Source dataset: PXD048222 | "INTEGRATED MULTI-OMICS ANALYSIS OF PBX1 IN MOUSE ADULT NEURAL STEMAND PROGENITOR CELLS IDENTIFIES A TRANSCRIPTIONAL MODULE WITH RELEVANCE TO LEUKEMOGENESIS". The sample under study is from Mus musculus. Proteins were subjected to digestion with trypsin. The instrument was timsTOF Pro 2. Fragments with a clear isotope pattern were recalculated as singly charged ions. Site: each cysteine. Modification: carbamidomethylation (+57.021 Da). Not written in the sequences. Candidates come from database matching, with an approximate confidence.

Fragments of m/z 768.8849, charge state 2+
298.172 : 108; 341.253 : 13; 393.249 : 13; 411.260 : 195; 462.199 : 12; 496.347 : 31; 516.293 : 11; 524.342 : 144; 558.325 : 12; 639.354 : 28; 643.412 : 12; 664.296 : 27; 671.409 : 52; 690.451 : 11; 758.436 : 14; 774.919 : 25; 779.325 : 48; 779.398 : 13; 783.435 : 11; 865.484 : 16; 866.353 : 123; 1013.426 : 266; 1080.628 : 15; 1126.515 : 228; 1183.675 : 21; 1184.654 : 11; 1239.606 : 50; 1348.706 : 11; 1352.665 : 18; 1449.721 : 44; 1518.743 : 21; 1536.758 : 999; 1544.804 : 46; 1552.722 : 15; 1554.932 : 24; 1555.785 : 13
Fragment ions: 298.172 -> b3; 393.249 -> b4-H2O; 411.260 -> b4; 496.347 -> a5; 524.342 -> b5; 643.412 -> a6; 664.296 -> y5; 671.409 -> b6; 758.436 -> b7; 779.325 -> y6; 866.353 -> y7; 1013.426 -> y8; 1126.515 -> y9; 1239.606 -> y10; 1352.665 -> y11; 1449.721 -> y12; 1536.758 -> parent
Ranked matches:
* SPLIIFSDCDLEK 0.99
PTMs: only the fixed ones
Mass error: +0.7 ppm
Share of listed intensity explained: 88%
Cleavages seen: 8 of 12
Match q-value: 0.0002
Order not fixed by the main ion series: C9-K13